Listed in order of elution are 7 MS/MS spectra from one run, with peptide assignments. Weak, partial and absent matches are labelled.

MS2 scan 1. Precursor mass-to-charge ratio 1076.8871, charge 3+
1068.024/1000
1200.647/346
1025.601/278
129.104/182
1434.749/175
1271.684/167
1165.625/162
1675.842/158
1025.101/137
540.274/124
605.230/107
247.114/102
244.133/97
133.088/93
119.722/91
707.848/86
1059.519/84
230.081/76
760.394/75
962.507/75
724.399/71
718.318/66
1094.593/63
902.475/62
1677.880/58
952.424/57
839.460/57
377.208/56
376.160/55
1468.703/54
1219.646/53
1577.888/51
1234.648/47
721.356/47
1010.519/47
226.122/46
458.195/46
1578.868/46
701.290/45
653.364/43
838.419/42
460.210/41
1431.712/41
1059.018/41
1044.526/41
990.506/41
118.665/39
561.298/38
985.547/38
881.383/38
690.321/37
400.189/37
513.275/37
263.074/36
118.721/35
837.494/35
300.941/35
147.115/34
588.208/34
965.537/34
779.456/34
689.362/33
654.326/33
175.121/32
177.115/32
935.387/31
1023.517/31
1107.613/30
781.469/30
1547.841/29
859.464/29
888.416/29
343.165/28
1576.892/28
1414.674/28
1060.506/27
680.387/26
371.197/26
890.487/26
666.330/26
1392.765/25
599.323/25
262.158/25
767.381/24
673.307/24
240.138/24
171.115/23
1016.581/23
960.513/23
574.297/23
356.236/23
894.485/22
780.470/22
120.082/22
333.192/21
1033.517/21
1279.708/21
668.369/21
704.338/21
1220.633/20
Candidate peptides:
1. QKVTDLLNN[Deamidated]M[Oxidation]FETPTSNIAEQIAIYTEK - 40%
2. QKVTDLLN[Deamidated]NM[Oxidation]FETPTSNIAEQIAIYTEK - 25%
3. QKVTDLLNNM[Oxidation]FETPTSNIAEQIAIYTEK via the M+1 peak - 20%
The extra dalton could be deamidation or an isotope peak.
Taxon: Brochothrix thermosphacta
Peak labels (first sequence): {"120.082": "F immonium", "129.104": "y(1)-H2O", "147.115": "y(1)", "240.138": "b(2)-NH3", "343.165": "int(LNN[Deamidated])", "356.236": "b(3)", "371.197": "int(EQI)", "377.208": "y(3)", "400.189": "int(PTSN)", "513.275": "int(PTSNI)", "540.274": "y(4)", "574.297": "y(10)-H2O^2+", "653.364": "y(5)", "668.369": "b(6)-NH3", "724.399": "y(6)", "767.381": "b(13)-H2O^2+", "780.470": "b(7)-H2O", "781.469": "b(7)-NH3", "837.494": "y(7)", "839.460": "y(15)^2+", "965.537": "y(8)", "1010.519": "b(9)-NH3", "1023.517": "b(18)-H2O^2+", "1059.018": "b(19)-H2O^2+", "1059.519": "b(19)-NH3^2+", "1068.024": "b(19)^2+", "1094.593": "y(9)", "1165.625": "y(10)", "1392.765": "y(12)", "1468.703": "b(26)-NH3^2+", "1677.880": "y(15)"}

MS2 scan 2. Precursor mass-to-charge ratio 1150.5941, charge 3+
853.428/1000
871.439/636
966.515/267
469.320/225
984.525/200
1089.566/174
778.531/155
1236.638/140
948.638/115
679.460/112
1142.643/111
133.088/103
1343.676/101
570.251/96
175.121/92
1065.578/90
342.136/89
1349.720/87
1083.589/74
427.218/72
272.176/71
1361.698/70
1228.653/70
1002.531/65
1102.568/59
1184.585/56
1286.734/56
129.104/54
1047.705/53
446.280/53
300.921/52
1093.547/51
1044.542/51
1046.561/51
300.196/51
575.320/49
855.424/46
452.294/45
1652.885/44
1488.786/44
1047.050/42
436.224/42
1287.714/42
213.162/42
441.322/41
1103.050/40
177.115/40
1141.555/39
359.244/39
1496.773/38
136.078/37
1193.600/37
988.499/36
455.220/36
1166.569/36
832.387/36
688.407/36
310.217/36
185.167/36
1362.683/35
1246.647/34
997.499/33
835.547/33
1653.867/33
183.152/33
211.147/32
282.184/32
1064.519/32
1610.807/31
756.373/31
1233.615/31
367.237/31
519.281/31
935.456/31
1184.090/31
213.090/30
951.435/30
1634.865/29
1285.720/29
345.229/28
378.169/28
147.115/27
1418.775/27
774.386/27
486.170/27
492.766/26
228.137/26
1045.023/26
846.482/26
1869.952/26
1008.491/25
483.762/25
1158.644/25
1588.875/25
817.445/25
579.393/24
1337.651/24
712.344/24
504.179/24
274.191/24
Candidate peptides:
1. KLNIPIVGIVDTNC[Carbamidomethyl]DPD[Dehydrated]EIDYVIPANDDAIR - 35%
2. KLNIPIVGIVDTNC[Carbamidomethyl]DPDE[Dehydrated]IDYVIPANDDAIR - 20%
3. KLNIPIVGIVDTNC[Carbamidomethyl]DPDEID[Dehydrated]YVIPANDDAIR - 15%
4. KLNIPIVGIVD[Dehydrated]TNC[Carbamidomethyl]DPDEIDYVIPANDDAIR - 5%
Same sequence; the site is what is uncertain.
Peak labels (first sequence): {"136.078": "Y immonium", "175.121": "y(1)", "183.152": "int(IP-CO)", "185.167": "int(IV-CO)", "211.147": "int(IP)", "213.090": "int(DP)", "213.162": "int(IV)", "228.137": "int(LN)", "282.184": "int(IPA)", "310.217": "int(PIV)", "359.244": "y(3)", "367.237": "int(PIVG)", "378.169": "int(DYV)", "427.218": "y(8)-H2O^2+", "436.224": "y(8)^2+", "441.322": "a(4)", "452.294": "b(4)-NH3", "469.320": "b(4)", "483.762": "y(9)-H2O^2+", "492.766": "y(9)^2+", "579.393": "int(PIVGIV)", "679.460": "b(6)", "756.373": "y(7)-H2O", "774.386": "y(7)", "778.531": "b(7)", "835.547": "b(8)", "853.428": "y(8)-H2O", "871.439": "y(8)", "948.638": "b(9)", "966.515": "y(9)-H2O", "984.525": "y(9)", "988.499": "b(18)^2+", "1047.705": "b(10)", "1065.578": "y(10)-H2O", "1083.589": "y(10)", "1093.547": "b(20)-H2O^2+", "1102.568": "b(20)^2+", "1184.090": "b(21)^2+", "1184.585": "b(21)^2+ isotope", "1228.653": "y(11)-H2O", "1233.615": "b(22)^2+", "1246.647": "y(11)", "1343.676": "y(12)-H2O", "1361.698": "y(12)", "1634.865": "b(15)-H2O", "1652.885": "b(15)"}

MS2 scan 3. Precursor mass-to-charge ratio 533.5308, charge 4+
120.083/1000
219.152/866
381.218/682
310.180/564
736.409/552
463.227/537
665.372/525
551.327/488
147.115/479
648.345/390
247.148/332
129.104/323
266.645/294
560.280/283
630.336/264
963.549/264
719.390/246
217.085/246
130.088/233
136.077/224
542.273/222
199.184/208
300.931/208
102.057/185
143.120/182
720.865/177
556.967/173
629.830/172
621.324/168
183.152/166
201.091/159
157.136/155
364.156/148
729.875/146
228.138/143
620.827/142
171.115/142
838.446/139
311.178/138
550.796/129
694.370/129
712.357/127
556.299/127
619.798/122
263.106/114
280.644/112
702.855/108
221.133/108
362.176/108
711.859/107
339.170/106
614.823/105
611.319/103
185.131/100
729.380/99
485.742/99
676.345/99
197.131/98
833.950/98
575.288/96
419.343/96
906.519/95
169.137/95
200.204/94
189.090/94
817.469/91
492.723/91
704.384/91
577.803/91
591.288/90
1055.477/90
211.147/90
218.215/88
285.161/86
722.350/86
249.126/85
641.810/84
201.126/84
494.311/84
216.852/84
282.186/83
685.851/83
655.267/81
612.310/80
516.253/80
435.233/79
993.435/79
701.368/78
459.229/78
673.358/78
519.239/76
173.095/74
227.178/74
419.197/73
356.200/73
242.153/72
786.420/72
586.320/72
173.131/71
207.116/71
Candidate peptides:
1. VFDTPLAESAIGGLANGLAYK and an aluminium ion in place of three protons (+23.958 Da), position not fixed by the fragments - 90%
Taxon: Brochothrix thermosphacta
Peak labels: {"120.083": "F immonium", "129.104": "y(1)-H2O", "130.088": "y(1)-NH3", "136.077": "Y immonium", "143.120": "int(IG-CO)", "147.115": "y(1)", "157.136": "int(LA-CO)", "171.115": "int(IG)", "183.152": "int(PL-CO)", "185.131": "int(LA)", "189.090": "int(DT-CO)", "211.147": "int(PL)", "217.085": "int(DT)", "219.152": "a(2)", "228.138": "int(IGG)", "242.153": "int(AIG)", "247.148": "b(2)", "263.106": "int(FD)", "282.186": "int(PLA)", "285.161": "int(NGL)", "310.180": "y(2)", "356.200": "int(GLAN)", "362.176": "b(3)", "364.156": "int(FDT)", "381.218": "y(3)", "435.233": "a(4)", "463.227": "b(4)", "542.273": "b(5)-H2O", "551.327": "y(5)", "560.280": "b(5)", "648.345": "y(6)-NH3", "665.372": "y(6)", "720.865": "y(15)-H2O^2+", "729.875": "y(15)^2+", "736.409": "y(7)", "786.420": "y(16)^2+", "906.519": "y(9)", "963.549": "y(10)", "1055.477": "b(10)"}

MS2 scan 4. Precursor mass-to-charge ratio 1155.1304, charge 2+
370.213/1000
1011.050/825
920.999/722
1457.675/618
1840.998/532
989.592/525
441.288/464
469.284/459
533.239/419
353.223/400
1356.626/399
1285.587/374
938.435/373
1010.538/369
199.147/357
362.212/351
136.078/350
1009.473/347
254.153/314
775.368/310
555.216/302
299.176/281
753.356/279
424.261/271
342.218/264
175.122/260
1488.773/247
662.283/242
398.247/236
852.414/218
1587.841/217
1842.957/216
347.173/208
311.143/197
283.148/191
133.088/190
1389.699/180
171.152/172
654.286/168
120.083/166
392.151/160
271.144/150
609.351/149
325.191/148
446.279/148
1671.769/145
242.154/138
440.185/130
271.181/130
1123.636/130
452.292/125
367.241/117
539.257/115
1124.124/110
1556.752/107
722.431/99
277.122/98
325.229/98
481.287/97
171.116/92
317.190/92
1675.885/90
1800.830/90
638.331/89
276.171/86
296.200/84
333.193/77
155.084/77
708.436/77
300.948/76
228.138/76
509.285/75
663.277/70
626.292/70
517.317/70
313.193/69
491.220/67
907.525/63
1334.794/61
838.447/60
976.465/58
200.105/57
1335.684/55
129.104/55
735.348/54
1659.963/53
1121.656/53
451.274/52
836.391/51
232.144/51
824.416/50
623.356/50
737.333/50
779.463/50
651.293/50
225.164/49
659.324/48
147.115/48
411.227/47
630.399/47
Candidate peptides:
1. AVAAGVPGVVVD[Dehydrated]GMDPLAVYAVTR - 45%
2. AVAAGVPGVVVDGMD[Dehydrated]PLAVYAVTR - 40%
Same sequence; the site is what is uncertain.
Taxon: Brochothrix thermosphacta
Peak labels (first sequence): {"136.078": "Y immonium", "171.116": "b(2)", "175.122": "y(1)", "200.105": "int(AAG)", "228.138": "int(AGV)", "242.154": "b(3)", "254.153": "int(GVP)", "276.171": "y(2)", "299.176": "int(VAAG)", "313.193": "b(4)", "325.191": "int(AGVP)", "342.218": "a(5)", "353.223": "int(VPGV)", "370.213": "b(5)", "441.288": "a(6)", "446.279": "y(4)", "451.274": "b(6)-H2O", "452.292": "int(PGVVV)", "469.284": "b(6)", "609.351": "y(5)", "623.356": "b(8)", "638.331": "y(12)-NH3^2+", "722.431": "b(9)", "920.999": "y(18)^2+", "989.592": "y(9)", "1389.699": "y(13)", "1488.773": "y(14)", "1587.841": "y(15)", "1840.998": "y(18)"}

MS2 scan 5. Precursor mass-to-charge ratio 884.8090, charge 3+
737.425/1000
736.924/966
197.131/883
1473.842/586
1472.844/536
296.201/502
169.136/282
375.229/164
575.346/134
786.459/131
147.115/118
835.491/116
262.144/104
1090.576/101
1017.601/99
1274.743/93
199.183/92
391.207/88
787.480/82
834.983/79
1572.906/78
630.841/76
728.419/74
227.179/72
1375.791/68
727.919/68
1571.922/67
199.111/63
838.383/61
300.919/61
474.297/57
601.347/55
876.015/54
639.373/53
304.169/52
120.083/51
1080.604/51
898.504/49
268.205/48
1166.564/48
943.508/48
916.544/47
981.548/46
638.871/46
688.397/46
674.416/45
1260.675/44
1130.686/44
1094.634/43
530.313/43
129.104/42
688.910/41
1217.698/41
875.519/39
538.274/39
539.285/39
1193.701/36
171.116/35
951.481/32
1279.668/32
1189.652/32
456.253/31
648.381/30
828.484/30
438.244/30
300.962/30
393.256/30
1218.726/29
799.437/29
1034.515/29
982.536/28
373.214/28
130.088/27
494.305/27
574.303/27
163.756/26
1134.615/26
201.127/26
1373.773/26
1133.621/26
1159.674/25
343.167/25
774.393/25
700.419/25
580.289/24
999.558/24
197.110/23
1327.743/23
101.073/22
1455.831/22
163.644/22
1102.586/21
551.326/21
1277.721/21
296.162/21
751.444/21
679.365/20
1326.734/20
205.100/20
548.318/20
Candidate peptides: no reliable match

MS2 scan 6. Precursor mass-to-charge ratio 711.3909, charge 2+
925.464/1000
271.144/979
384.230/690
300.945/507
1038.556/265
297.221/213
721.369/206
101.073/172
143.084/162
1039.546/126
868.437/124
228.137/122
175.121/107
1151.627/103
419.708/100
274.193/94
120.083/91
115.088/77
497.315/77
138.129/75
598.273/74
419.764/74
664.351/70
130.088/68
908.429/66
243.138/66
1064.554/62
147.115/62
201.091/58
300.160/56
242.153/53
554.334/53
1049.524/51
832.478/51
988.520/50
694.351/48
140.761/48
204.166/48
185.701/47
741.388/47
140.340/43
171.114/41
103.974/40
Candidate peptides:
1. [Carbamyl]-VQLIGFGNFEVR - 90%
PTMs: carbamylation on the N-terminus | Calculated mass: 1420.7463 Da
Peak labels: {"101.073": "Q immonium", "115.088": "a(1)", "120.083": "F immonium", "143.084": "b(1)", "171.114": "int(IG)", "175.121": "y(1)", "242.153": "int(QL)", "271.144": "b(2)", "274.193": "y(2)", "384.230": "b(3)", "497.315": "b(4)", "554.334": "b(5)", "664.351": "y(5)", "721.369": "y(6)", "868.437": "y(7)", "908.429": "y(8)-NH3", "925.464": "y(8)", "1038.556": "y(9)", "1151.627": "y(10)"}

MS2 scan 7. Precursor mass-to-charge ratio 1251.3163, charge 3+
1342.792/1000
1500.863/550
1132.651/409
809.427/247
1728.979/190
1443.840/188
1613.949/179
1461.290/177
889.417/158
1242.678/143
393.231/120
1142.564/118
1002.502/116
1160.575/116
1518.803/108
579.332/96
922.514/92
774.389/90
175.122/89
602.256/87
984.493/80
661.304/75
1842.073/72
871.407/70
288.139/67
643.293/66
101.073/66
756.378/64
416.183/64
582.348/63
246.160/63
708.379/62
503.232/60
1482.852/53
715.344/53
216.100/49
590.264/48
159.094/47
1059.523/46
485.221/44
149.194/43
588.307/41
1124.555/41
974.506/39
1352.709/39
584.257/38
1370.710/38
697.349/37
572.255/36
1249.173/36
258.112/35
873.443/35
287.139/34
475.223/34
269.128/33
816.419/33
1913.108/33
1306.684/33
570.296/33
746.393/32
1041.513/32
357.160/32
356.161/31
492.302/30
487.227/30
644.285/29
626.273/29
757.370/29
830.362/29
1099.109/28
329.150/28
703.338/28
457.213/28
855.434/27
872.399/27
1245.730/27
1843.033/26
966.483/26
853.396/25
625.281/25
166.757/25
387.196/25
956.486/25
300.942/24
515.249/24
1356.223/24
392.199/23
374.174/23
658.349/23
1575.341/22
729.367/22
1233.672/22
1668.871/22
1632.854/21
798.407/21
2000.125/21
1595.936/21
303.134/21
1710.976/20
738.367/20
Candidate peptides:
1. ASQEADIDPIVDAQLMYAIENESVVRPVDFFIR via the M+1 peak - 90%
PTMs: none | Calculated mass: 3749.8611 Da
Peak labels: {"101.073": "Q immonium", "175.122": "y(1)", "269.128": "b(3)-H2O", "287.139": "b(3)", "416.183": "b(4)", "487.227": "b(5)", "582.348": "y(4)", "602.256": "b(6)", "715.344": "b(7)", "830.362": "b(8)", "1249.173": "y(21)^2+", "1306.684": "y(22)^2+", "1356.223": "y(23)^2+", "1461.290": "y(25)^2+", "1518.803": "y(26)^2+", "1575.341": "y(27)^2+", "1632.854": "y(28)^2+"}

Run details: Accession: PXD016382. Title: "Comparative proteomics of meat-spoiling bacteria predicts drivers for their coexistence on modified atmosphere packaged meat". Sample details: material: bacterial cells; medium: meat simulation medium; time: exponential growth phase. Protein cleavage by trypsin. How were the spectra acquired? On Q Exactive HF-X, using HCD.